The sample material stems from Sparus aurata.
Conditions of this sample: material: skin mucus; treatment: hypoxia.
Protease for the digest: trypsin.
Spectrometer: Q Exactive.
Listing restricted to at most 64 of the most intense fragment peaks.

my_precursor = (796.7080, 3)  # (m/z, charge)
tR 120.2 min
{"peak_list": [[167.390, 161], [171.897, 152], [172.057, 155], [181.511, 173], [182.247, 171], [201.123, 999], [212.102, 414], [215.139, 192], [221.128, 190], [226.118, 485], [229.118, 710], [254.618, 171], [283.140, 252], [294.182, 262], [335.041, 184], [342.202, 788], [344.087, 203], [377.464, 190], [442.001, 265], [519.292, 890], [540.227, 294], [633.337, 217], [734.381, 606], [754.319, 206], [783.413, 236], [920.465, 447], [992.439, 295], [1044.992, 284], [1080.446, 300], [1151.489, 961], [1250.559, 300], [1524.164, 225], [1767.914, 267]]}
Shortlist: {"GATAGGC(+57.02)RNFIDTFWTNPQFK": "good, 90%"}
Chemical formula: C107H154N30O31S
Calculated monoisotopic mass: 2387.1117 Da
Error: -4.0 ppm
Intensity explained: 29%
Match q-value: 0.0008
From protein: Calpain 9 (CAPN9, A0A671TLG5)
Position in protein: 356-376
Organism: Sparus aurata
Assignments:
294.182: y2
519.292: y4
633.337: y5
734.381: y6
920.465: y7
992.439: b10
212.102: b3-18
283.140: b4-18